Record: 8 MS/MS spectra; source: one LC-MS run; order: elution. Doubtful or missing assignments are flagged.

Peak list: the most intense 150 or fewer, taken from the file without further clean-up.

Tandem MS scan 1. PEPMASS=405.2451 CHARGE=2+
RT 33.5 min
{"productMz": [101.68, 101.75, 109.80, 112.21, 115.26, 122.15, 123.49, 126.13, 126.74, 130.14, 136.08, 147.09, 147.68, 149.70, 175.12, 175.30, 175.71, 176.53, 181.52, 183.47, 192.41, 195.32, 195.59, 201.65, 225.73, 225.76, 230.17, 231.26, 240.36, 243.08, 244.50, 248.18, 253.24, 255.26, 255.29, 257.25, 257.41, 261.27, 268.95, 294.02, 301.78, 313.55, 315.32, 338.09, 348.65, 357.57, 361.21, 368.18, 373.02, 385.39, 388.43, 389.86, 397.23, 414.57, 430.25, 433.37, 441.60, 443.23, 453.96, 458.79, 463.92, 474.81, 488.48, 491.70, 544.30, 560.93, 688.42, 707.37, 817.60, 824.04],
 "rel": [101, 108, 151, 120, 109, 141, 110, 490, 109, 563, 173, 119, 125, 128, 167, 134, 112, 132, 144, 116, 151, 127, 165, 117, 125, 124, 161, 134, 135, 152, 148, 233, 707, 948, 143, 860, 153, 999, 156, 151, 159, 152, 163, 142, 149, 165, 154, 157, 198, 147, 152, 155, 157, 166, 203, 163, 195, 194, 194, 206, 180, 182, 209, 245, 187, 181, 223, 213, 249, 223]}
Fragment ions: none
First choice: unknown

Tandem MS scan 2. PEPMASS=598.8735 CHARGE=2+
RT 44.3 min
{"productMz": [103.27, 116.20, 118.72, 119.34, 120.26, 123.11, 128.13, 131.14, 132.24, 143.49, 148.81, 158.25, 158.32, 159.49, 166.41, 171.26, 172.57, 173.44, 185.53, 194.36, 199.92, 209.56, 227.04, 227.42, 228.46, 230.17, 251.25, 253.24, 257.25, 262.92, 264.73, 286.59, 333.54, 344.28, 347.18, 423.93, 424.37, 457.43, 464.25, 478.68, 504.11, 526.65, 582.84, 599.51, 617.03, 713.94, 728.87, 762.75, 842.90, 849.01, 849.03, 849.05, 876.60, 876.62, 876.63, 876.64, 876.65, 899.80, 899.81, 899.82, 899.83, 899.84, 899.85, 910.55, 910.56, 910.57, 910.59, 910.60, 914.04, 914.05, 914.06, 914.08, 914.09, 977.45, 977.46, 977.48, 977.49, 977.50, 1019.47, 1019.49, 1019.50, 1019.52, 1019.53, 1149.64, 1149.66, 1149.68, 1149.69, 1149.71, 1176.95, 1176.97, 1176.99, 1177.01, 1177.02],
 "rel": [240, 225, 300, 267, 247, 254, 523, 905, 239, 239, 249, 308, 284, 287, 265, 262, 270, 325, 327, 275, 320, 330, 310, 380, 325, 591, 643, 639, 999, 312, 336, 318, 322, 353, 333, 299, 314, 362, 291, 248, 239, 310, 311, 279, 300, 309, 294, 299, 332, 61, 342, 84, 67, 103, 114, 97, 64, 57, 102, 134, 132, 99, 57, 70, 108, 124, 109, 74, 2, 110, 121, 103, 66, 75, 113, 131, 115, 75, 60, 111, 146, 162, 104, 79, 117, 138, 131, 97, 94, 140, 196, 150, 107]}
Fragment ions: none
First choice: unidentified

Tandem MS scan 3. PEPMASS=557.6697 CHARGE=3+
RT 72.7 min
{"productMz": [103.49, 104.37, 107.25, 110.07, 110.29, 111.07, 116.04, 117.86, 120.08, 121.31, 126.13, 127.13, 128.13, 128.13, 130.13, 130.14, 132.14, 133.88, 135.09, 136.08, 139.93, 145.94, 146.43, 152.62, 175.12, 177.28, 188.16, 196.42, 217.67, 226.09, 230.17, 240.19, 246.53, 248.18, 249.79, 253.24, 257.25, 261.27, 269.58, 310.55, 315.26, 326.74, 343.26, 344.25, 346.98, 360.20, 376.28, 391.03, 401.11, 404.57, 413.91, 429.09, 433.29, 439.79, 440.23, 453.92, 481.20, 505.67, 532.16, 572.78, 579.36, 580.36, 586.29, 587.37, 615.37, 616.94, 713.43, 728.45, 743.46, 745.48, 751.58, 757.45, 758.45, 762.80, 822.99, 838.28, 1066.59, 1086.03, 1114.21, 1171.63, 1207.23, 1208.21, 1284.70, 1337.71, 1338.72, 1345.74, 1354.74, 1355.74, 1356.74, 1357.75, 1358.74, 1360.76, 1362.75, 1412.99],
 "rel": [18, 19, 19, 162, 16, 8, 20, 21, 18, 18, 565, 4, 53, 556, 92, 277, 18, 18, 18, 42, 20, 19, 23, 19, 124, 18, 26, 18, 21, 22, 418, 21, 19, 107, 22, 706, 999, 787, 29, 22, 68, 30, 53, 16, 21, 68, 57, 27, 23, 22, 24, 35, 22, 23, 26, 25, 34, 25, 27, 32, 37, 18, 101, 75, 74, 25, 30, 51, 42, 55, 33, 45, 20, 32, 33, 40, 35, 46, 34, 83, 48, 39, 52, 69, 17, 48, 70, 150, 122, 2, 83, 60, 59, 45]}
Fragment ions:
175.12: y1 +R
360.20: y3 +AN
586.29: y5 +PE
343.26: b1 +(tmt)-L
615.37: b4 +SGQ
728.45: b5 +L
315.26: a1
587.37: a4
230.17: whole tag
126.13: reporter
127.13: reporter
128.13: reporter
128.13: reporter
130.13: reporter
130.14: reporter
344.25: b1+i
First choice: (tmt)-LSGQLK(tmt)PEANR (moderate)

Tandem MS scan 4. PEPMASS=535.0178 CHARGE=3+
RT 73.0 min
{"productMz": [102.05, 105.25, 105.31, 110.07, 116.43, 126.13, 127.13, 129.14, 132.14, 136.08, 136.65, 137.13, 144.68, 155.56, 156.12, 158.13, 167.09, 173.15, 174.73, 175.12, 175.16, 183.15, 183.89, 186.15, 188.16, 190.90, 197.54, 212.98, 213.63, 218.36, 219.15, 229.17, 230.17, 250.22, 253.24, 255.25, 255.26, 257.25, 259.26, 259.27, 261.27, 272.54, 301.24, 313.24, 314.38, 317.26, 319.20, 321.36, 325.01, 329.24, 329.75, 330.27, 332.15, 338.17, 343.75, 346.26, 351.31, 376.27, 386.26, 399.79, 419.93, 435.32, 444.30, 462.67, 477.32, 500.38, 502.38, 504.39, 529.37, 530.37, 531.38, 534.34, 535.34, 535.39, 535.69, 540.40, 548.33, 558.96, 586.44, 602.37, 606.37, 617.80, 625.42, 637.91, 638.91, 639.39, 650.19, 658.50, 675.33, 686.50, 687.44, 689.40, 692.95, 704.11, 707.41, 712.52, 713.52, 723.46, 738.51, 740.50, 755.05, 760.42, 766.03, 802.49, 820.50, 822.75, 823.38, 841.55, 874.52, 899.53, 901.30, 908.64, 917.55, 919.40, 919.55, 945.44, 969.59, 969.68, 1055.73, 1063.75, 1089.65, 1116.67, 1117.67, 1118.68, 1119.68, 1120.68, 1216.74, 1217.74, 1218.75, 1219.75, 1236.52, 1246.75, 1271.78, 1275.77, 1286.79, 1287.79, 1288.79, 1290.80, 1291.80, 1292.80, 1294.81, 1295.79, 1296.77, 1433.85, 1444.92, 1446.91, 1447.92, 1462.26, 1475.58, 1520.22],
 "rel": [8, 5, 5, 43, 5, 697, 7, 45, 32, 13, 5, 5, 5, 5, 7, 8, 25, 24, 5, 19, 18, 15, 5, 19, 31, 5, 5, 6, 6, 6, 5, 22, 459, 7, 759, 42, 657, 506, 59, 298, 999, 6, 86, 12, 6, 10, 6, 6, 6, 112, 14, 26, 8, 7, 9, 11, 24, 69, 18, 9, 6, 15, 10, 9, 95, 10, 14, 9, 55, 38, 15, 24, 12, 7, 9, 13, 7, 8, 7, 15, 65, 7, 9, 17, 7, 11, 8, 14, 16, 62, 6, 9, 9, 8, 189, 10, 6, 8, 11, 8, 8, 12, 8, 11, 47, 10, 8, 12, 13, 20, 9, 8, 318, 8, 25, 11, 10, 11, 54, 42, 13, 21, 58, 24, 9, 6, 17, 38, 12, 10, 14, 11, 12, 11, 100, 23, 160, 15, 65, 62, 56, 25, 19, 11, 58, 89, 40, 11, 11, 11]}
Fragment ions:
376.27: y1 +K(tmt)
477.32: y2 +T
606.37: y3 +E
707.41: y4 +T
820.50: y5 +I
917.55: y6 +P
637.91: y7(2+) +K(tmt)
329.24: b1 +(tmt)-V
686.50: b2 +K(tmt)
343.75: b2(2+)
689.40: y4-18
802.49: y5-18
899.53: y6-18
301.24: a1
658.50: a2
102.05: immonium E
230.17: whole tag
126.13: reporter
127.13: reporter
129.14: reporter
First choice: (tmt)-VK(tmt)PITETK(tmt) (very high)
Molecular formula: C65[13C]12H134N13[15N]3O19
Explained intensity: 30%
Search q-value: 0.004
Species: Mytilus galloprovincialis
Stretches of unproven order: none

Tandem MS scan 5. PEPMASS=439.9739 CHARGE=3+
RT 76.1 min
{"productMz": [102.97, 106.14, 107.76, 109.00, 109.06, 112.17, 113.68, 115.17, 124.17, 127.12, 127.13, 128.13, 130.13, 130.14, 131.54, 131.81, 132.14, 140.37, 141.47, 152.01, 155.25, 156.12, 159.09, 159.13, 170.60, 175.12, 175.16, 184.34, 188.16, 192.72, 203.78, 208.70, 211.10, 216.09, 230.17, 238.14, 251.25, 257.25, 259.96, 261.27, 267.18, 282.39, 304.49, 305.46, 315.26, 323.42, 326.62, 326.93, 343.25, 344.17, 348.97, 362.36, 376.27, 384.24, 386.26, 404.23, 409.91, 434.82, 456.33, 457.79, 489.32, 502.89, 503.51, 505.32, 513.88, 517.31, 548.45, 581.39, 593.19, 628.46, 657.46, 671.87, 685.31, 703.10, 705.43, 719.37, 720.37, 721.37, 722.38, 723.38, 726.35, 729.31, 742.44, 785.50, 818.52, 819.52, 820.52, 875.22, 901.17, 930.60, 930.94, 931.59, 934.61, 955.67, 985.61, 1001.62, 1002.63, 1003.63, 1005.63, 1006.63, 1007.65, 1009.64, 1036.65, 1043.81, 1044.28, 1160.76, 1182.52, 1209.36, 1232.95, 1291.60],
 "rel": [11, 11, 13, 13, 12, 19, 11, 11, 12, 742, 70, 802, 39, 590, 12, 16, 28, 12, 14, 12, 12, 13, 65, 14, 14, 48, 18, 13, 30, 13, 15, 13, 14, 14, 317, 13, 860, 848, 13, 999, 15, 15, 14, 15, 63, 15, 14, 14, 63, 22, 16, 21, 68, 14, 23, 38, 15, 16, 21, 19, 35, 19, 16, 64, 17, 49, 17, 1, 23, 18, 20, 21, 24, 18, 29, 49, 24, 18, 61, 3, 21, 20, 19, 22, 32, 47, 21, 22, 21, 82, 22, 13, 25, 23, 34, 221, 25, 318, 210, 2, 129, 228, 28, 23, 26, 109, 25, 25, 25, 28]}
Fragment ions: none
First choice: unknown

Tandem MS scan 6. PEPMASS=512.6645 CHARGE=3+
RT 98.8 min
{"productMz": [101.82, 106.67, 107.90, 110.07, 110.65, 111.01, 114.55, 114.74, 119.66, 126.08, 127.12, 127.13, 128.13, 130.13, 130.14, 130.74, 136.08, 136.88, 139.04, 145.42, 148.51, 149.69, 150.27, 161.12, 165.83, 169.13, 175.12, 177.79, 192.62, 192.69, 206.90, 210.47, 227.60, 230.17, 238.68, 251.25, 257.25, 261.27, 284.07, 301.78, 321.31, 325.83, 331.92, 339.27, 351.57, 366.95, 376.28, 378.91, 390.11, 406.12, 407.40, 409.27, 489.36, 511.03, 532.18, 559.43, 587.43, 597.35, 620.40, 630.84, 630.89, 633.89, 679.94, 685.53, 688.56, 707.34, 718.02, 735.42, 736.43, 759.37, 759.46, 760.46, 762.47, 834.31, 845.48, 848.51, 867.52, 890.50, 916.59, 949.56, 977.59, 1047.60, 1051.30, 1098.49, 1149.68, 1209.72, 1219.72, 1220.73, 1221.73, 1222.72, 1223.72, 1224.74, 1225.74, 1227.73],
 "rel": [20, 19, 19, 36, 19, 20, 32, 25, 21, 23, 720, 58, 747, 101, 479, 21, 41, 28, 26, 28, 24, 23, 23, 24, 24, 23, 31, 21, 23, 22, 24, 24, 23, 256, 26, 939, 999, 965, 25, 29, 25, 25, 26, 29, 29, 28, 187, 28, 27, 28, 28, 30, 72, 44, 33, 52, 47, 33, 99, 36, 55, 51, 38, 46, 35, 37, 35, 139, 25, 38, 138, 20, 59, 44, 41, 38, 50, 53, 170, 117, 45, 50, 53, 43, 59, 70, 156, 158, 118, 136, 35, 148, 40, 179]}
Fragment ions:
376.28: y1 +K(tmt)
489.36: y2 +I
620.40: y3 +M
735.42: y4 +D
848.51: y5 +L
949.56: y6 +T
587.43: b1 +(tmt)-K(tmt)
916.59: b4 +TLD
559.43: a1
230.17: whole tag
127.12: reporter
127.13: reporter
128.13: reporter
130.13: reporter
130.14: reporter
736.43: y4+i
First choice: (tmt)-K(tmt)TLDMIK(tmt) (high)
Molecular formula: C61[13C]12H129N12[15N]3O17S
Explained intensity: 35%
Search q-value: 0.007
Stretches of unproven order: none

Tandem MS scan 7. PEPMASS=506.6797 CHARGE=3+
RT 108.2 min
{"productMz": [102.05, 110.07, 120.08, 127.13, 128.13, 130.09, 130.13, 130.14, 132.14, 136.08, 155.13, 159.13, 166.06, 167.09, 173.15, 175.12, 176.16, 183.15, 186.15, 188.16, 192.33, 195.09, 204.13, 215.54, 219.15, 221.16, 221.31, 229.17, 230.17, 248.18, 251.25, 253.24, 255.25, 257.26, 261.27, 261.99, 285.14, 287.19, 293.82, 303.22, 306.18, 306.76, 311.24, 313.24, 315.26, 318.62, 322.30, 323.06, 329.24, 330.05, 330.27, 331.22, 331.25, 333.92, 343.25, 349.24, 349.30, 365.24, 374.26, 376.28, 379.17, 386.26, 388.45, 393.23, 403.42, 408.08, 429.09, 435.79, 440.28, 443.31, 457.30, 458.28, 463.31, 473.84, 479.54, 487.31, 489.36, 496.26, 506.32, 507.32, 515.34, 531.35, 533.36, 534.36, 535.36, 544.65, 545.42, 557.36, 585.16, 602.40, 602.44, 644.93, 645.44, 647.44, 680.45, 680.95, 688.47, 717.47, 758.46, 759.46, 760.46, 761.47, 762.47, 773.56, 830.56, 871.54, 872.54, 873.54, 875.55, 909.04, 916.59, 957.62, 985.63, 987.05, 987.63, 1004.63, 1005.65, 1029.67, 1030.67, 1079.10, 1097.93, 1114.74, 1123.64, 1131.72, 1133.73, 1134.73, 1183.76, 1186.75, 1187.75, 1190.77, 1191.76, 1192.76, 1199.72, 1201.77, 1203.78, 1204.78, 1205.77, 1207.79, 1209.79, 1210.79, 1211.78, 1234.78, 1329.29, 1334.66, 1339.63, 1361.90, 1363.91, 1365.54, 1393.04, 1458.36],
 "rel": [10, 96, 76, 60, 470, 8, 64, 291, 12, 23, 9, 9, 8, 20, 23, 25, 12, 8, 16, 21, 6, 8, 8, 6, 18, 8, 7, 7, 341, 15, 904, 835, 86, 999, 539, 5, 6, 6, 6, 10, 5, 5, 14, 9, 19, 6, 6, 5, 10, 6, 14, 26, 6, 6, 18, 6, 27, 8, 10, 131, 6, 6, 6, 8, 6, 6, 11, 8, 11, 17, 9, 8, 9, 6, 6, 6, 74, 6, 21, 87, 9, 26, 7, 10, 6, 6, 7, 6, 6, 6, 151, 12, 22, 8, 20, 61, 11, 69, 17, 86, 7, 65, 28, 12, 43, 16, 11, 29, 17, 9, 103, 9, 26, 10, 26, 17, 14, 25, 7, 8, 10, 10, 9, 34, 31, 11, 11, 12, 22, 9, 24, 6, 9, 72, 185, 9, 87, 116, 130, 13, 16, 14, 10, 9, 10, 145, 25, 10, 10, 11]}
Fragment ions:
376.28: y1 +K(tmt)
489.36: y2 +L
602.44: y3 +L
717.47: y4 +D
830.56: y5 +I
331.22: b1 +(tmt)-T
688.47: b2 +K(tmt)
916.59: b4 +ID
1029.67: b5 +L
515.34: b5(2+)
303.22: a1
773.56: a3
230.17: whole tag
127.13: reporter
128.13: reporter
130.13: reporter
130.14: reporter
1030.67: b5+i
First choice: (tmt)-TK(tmt)IDLLK(tmt) (high)
Molecular formula: C62[13C]12H131N12[15N]3O17
Explained intensity: 24%
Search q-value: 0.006
Stretches of unproven order: none

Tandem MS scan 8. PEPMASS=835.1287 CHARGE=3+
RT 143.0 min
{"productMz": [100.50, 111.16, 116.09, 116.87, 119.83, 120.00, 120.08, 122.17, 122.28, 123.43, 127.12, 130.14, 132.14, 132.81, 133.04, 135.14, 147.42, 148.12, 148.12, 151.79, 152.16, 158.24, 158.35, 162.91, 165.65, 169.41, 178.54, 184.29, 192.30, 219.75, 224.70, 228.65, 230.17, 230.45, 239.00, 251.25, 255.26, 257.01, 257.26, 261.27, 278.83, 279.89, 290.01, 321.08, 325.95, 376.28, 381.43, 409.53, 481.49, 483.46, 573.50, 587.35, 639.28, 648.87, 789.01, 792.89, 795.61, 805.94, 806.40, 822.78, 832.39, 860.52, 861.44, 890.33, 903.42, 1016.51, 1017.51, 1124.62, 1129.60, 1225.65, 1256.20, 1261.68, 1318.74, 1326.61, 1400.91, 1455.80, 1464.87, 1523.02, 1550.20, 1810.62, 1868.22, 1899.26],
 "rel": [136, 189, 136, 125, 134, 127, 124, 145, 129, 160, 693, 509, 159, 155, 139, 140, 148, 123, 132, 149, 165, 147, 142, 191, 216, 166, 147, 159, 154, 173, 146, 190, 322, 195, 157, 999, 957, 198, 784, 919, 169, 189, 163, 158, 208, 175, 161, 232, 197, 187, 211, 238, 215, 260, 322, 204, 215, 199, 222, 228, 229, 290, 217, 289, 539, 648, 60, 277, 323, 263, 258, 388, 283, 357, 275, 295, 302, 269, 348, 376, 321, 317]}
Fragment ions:
832.39: y8
903.42: y9 +A
1016.51: y10 +L
1129.60: y11 +L
860.52: b4
1261.68: b7 +IC(cam)Q
1225.65: y12-17
133.04: immonium C(cam)
230.17: whole tag
127.12: reporter
130.14: reporter
1017.51: y10+i
First choice: (tmt)-GK(tmt)TDIC(cam)QLLLANGADVNSR (moderate)

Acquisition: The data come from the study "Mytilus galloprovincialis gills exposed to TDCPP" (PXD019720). The analysed material came from Mytilus galloprovincialis. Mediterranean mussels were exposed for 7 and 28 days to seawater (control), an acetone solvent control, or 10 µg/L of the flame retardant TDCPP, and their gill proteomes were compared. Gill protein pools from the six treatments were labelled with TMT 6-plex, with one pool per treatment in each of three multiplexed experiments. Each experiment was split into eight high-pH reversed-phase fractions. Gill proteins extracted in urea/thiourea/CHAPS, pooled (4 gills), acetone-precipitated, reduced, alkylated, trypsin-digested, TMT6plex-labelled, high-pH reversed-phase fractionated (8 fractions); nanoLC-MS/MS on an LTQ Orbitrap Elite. The sample: run type: fraction series; material: gills; mixed conditions: control, solvent control (acetone) and TDCPP 10 µg/L at 7 and 28 days; extract: high pH reversed-phase peptide fraction; fraction: fraction 7. The digestion used trypsin. The peptides were measured on LTQ Orbitrap Elite.